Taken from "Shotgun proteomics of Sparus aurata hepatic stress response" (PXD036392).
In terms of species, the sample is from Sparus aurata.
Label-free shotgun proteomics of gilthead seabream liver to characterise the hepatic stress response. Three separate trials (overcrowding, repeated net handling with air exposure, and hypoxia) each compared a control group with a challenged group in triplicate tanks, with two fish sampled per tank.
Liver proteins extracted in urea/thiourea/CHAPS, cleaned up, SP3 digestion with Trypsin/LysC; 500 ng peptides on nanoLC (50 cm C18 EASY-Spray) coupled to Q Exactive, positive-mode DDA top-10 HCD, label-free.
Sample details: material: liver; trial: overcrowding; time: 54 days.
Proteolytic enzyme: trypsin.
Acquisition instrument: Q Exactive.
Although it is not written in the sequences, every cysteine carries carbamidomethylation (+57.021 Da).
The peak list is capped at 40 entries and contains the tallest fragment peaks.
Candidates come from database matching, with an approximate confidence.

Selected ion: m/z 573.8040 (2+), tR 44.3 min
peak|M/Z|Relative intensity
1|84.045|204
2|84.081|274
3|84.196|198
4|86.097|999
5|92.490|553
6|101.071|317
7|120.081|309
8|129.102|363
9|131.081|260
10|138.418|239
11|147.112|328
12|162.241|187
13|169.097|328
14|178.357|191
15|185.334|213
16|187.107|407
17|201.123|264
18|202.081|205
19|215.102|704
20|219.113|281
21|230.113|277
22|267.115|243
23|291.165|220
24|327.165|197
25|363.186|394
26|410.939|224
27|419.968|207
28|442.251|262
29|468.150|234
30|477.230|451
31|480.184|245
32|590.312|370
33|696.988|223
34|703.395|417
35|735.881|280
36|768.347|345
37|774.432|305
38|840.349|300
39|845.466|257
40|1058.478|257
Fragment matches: 147.112 [y1 +K]; 363.186 [y3 +SE]; 477.230 [y4 +N]; 590.312 [y5 +L]; 703.395 [y6 +L]; 774.432 [y7 +A]; 845.466 [y8 +A]; 215.102 [b2 +VD]; 129.102 [y1-H2O]; 187.107 [a2]; 230.113 [int(SAA)]; 84.045 [imm(E-H2O)]; 84.081 [imm(K-NH3)]; 86.097 [imm(L/I)]
Top candidate: VDSAALLNSEK 99%
Formula: C48H83N13O19
Monoisotopic mass: 1145.5928 Da
Precursor mass error: +0.5 ppm
Explained intensity: 46%
Backbone bonds with an ion: 8 of 10
Protein: Phenazine biosynthesis like protein domain containing (PBLD, A0A671YQH4)
Residues: 217-227
Measured neutral mass: 1145.593 Da
Residues whose order the peaks leave open: V1-D2, S9-E10